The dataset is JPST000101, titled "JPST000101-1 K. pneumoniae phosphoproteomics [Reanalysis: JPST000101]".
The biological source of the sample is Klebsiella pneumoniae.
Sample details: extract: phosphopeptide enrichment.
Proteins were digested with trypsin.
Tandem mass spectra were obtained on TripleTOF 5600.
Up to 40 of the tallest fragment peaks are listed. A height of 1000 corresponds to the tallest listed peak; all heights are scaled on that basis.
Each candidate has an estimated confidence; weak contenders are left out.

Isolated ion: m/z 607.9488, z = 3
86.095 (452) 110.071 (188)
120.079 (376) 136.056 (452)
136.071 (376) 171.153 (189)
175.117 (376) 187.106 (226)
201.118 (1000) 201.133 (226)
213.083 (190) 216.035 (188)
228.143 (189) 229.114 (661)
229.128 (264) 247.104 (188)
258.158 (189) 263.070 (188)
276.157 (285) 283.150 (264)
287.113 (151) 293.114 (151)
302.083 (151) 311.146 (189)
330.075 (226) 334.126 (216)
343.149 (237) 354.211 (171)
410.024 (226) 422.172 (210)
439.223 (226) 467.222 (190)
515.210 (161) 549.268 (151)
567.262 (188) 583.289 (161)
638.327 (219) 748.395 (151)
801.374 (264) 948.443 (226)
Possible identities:
  DLVVDM[Oxidation]GQFYAQYEK | 90%
Modified residues: oxidation on M6
Chemical formula: C82H120N18O27S
Share of listed intensity explained: 29%
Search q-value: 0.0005
Neutral mass: 1820.825 Da
Assignments: 229.11 b2+, 86.10 Imm-L/I, 120.08 Imm-F, 276.16 y2+, 801.37 y6+, 439.22 y3+, 948.44 y7+, 311.15 y5-NH3++, 567.26 y9++, 549.27 y4-H2O+